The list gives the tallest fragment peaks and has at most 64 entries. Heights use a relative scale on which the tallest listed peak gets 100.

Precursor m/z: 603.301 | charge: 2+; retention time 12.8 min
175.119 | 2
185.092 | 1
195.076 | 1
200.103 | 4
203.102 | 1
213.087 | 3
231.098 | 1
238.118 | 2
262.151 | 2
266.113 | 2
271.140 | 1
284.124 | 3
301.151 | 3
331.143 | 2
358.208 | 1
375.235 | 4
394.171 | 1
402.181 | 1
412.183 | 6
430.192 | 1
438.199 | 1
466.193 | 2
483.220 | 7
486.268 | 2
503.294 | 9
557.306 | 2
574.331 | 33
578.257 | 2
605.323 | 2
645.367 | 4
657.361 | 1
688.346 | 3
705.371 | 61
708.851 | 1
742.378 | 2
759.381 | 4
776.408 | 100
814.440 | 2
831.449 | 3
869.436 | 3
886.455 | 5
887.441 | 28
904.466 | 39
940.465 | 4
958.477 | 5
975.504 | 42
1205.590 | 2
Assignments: 175.12 -> y1, 262.15 -> y2, 375.24 -> y3, 503.29 -> y4, 574.33 -> y5, 705.37 -> y6, 776.41 -> y7, 904.47 -> y8, 975.50 -> y9, 231.10 -> b2, 430.19 -> b4, 358.21 -> y3-NH3, 486.27 -> y4-NH3, 557.31 -> y5-NH3, 688.35 -> y6-NH3, 759.38 -> y7-NH3, 886.46 -> y8-H2O, 887.44 -> y8-NH3, 958.48 -> y9-NH3, 213.09 -> b2-H2O, 284.12 -> b3-H2O, 412.18 -> b4-H2O, 483.22 -> b5-H2O, 203.10 -> a2, 1205.59 -> precursor, 200.10 -> int(AQ), 271.14 -> int(AQA), 301.15 -> int(TAQ), 331.14 -> int(QAM), 402.18 -> int(AQAM)
Peptide: ETAQAMAQLSR, 99%
PTMs: none
Share of listed intensity explained: 92%
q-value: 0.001
Precursor neutral mass: 1204.587 Da
Stretches of unproven order: E1-T2

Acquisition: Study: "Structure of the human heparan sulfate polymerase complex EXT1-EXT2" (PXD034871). The sample material stems from Homo sapiens. Sample details: strain: FreeStyle 293-F; material: purified recombinant protein complex (EXT1-EXT2); genotype: co-expression of N-terminally truncated EXT1 and EXT2 (His-tagged, secreted); extract: in-gel trypsin digest. Enzyme used for proteolysis: trypsin. The instrument used was Q Exactive.